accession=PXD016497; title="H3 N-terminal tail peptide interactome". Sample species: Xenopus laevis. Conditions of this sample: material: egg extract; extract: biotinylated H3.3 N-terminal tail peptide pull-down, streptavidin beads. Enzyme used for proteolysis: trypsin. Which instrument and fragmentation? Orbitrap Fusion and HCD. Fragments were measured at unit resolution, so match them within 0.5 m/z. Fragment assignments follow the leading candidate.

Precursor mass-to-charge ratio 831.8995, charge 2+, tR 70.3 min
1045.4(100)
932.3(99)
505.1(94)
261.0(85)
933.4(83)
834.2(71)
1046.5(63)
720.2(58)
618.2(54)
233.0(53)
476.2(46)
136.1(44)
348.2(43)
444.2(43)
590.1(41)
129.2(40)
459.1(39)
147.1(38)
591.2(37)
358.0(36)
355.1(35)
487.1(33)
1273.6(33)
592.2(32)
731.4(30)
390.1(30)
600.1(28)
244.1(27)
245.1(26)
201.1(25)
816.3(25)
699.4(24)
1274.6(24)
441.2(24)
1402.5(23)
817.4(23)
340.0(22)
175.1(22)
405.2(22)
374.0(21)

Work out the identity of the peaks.
1045.4: y9
932.3: y8
505.1: b4
261.0: b2
1046.5: y9 isotope
720.2: y6
618.2: b5
233.0: a2
476.2: y4
348.2: y3
459.1: y4-NH3
147.1: y1
591.2: y5
487.1: b4-H2O
1273.6: y11
731.4: b6
390.1: b3
600.1: b5-H2O
816.3: y7-NH3
1274.6: y11 isotope
1402.5: y12

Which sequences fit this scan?
MEEDILVLEDQNSK
Estimated confidence: near certain, 99%
Alternatives: nothing close

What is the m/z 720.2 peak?
The peak at m/z 720.2 is assigned to y6, which represents the last 6 residues (EDQNSK), charge 1+.